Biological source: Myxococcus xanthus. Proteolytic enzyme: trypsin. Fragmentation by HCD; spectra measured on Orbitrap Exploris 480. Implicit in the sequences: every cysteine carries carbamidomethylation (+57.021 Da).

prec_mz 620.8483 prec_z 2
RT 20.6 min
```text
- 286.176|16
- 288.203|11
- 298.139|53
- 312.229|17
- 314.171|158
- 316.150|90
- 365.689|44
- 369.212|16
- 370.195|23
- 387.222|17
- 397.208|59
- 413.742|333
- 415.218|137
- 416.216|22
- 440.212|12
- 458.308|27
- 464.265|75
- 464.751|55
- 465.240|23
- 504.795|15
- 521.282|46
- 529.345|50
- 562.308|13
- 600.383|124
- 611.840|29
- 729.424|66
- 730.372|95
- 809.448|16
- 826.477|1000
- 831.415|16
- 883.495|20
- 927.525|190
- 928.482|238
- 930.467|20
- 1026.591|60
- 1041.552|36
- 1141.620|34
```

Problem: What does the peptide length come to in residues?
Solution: The peptide is 12 residues long.

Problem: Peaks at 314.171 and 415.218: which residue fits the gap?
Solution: Peak-to-peak difference 101.047; matches threonine (T), residue mass 101.048.

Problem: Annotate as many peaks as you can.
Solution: 288.203 -> y2 +IR, 458.308 -> y4 +AV, 529.345 -> y5 +A, 600.383 -> y6 +A, 729.424 -> y7 +E, 826.477 -> y8 +P, 413.742 -> y8^2, 927.525 -> y9 +T, 464.265 -> y9^2, 1026.591 -> y10 +V, 1141.620 -> y11 +D, 314.171 -> b3 +VDV, 415.218 -> b4 +T, 809.448 -> y8-NH3, 504.795 -> y10-H2O^2, 562.308 -> y11-H2O^2, 397.208 -> b4-H2O, 286.176 -> a3, 387.222 -> a4, 611.840 -> p-H2O^2, 298.139 -> internal-PEA, 316.150 -> internal-DVT, 440.212 -> internal-PEAAA

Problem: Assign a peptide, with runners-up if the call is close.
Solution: VDVTPEAAAVIR
Probability correct: 0.99
Probable co-eluting peptide: VVLPTPETVER (2+), giving 312.229 -> b3, 730.372 -> y6, 831.415 -> y7, 1041.552 -> y9